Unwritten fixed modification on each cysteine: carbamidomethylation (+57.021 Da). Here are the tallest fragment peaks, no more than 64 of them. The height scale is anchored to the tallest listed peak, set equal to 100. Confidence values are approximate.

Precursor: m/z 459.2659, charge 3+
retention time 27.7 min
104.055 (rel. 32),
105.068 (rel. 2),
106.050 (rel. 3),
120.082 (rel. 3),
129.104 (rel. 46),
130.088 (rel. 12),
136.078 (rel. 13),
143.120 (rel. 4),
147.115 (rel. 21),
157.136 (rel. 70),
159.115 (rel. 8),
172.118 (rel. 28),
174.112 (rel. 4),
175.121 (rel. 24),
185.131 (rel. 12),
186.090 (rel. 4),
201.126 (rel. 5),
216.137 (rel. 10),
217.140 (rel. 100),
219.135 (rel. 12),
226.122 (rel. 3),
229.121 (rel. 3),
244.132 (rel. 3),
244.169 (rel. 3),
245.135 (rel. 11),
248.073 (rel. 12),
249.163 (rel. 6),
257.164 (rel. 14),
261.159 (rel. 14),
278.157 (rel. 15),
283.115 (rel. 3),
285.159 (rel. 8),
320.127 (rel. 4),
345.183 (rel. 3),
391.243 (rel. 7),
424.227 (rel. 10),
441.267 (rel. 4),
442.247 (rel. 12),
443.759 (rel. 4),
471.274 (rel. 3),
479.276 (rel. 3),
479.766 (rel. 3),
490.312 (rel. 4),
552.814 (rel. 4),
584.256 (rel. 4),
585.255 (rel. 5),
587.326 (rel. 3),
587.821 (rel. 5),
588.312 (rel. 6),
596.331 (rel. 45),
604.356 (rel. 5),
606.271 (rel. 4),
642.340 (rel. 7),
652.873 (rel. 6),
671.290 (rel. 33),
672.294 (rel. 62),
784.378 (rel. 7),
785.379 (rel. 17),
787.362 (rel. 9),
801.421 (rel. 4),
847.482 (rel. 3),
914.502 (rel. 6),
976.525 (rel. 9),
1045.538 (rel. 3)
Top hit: AISKEDKNVIMK
How sure: almost certain
PTMs: none; Calculated mass: 1374.7541 Da; Bonds covered: 10 of 11; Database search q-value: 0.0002; Taxon: Carnobacterium divergens; Neutral mass: 1374.776 Da; Residues whose order the peaks leave open: D6-K7
Matched peaks:
- a2, 157.136
- y1-H2O, 129.104
- y10 2+, 596.331
- imm(M), 104.055
- y1, 147.115
- y2, 278.157
- y1-NH3, 130.088
- b2, 185.131
- y8, 976.525
- y3, 391.243
- y11 2+, 652.873
- y5, 604.356
- y10-NH3 2+, 587.821
- y9 2+, 552.814
- y4, 490.312
- y5-NH3, 587.326
- a3, 244.169
- int(SKE), 345.183
- y7, 847.482
- y8-H2O 2+, 479.766
Probable second peptide in the scan: MISCYNK, charge 2, m/z 458.21; its peaks: b2 245.135, y2 261.159, y3 424.227, y4 584.256, y5 671.290, y6 784.378

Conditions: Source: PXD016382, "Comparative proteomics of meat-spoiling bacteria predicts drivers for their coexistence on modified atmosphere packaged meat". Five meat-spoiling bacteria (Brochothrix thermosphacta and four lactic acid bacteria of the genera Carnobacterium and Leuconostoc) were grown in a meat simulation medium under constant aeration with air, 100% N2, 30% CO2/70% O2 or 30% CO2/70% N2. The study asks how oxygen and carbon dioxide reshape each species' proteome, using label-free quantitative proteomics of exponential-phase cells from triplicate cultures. Recorded for this sample: material: bacterial cells; medium: meat simulation medium; time: exponential growth phase. Proteins were proteolysed with trypsin. Spectra were recorded on Q Exactive HF-X using HCD fragmentation.